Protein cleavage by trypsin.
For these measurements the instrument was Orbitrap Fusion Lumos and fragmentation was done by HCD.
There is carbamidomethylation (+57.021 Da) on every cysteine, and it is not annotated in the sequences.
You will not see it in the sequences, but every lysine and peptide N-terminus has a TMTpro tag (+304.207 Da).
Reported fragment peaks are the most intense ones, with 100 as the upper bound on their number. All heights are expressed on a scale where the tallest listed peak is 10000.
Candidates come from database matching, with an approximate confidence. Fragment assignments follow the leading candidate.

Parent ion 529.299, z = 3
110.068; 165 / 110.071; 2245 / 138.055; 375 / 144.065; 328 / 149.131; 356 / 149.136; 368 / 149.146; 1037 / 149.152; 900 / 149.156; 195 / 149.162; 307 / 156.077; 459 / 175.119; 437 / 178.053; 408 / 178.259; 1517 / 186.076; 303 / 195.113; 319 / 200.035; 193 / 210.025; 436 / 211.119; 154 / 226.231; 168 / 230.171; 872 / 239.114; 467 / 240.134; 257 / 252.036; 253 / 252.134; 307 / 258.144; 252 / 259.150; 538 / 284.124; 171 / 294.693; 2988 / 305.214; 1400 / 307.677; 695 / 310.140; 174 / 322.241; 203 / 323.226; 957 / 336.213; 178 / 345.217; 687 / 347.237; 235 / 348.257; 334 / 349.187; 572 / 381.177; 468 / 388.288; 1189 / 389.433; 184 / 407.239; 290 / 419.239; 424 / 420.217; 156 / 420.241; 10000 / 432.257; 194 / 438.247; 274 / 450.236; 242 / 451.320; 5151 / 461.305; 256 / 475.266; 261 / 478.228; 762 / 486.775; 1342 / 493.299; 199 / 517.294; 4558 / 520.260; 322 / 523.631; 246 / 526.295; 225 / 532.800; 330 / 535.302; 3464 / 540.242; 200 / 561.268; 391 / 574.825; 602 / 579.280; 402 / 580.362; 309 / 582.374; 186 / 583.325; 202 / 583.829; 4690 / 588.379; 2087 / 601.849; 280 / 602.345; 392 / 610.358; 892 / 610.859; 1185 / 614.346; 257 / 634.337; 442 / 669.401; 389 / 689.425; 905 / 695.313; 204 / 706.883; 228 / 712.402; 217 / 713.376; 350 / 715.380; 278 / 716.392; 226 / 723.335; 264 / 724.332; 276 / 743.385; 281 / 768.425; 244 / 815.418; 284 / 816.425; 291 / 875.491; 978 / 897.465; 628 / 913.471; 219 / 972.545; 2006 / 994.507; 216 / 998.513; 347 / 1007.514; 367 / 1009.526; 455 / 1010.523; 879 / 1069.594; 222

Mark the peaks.
451.320 = y1; 588.379 = y2; 294.693 = y2++; 689.425 = y3; 345.217 = y3++; 875.491 = y5; 438.247 = y5++; 972.545 = y6; 486.775 = y6++; 1069.594 = y7; 535.302 = y7++; 583.829 = y8++; 420.241 = b1; 517.294 = b2; 614.346 = b3; 768.425 = b5; 897.465 = b6; 998.513 = b7; 336.213 = y3-H2O++; 526.295 = y7-H2O++; 574.825 = y8-H2O++; 195.113 = internal PP; 211.119 = internal TH-CO; 239.114 = internal TH; 252.134 = internal PPG; 284.124 = internal PGE; 349.187 = internal PPPG; 381.177 = internal PPGE; 478.228 = internal PPPGE; 579.280 = internal PPPGET; 110.071 = H immonium; 305.214 = whole tag

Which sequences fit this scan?
DPPPGETHK
Posterior probability: 99%

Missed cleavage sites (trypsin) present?
Missed cleavages: none.

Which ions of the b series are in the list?
b1, b2, b3, b5, b6 and b7.